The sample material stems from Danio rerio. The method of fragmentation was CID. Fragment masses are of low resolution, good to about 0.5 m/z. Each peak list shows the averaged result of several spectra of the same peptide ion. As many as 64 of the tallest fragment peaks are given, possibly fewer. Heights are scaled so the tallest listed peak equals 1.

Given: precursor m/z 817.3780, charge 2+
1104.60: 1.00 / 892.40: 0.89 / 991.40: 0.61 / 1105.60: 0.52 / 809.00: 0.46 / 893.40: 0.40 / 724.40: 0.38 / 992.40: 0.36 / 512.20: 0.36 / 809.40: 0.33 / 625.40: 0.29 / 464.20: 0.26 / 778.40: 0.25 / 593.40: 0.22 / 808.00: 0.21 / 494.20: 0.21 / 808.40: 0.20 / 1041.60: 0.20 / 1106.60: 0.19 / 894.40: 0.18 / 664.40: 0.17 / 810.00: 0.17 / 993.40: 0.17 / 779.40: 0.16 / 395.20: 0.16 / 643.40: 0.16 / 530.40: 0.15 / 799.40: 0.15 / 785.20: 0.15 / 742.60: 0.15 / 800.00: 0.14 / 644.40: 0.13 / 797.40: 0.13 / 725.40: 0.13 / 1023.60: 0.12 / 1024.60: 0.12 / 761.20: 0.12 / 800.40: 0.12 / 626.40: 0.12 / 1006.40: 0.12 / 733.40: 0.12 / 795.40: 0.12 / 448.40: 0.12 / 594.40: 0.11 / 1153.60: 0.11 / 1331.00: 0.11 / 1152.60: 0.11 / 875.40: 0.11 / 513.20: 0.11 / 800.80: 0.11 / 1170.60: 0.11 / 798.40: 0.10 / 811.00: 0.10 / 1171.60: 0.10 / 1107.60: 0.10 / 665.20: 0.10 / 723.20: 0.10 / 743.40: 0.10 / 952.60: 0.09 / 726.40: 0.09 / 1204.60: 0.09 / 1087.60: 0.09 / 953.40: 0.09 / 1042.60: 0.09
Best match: EAETVIVNNAEC(+57.02)ER
Chance of being right: 99%
Alternative assignments: none
Calculated monoisotopic mass: 1632.7413 Da
Explained intensity: 59%
Cleavages seen: 7 of 13
Explained peaks:
y3 +C(+57.02)ER: 464.20
y4 +E: 593.40
y5 +A: 664.40
y6 +N: 778.40
y7 +N: 892.40
y8 +V: 991.40
y9 +I: 1104.60
b5: 530.40
b6 +I: 643.40
b7 +V: 742.60
b10 +NNA: 1041.60
b11 +E: 1170.60
y7-NH3: 875.40
y9-NH3: 1087.60
b6-H2O: 625.40
b7-H2O: 724.40
b9-H2O: 952.60
b10-H2O: 1023.60
b11-H2O: 1152.60
b11-NH3: 1153.60
parent-H2O(2+): 808.40
y4+i: 594.40
b6-H2O+i: 626.40
b7-H2O+i: 725.40
y6+i: 779.40
y7+i: 893.40
y8+i: 992.40
b10+i: 1042.60
y9+i: 1105.60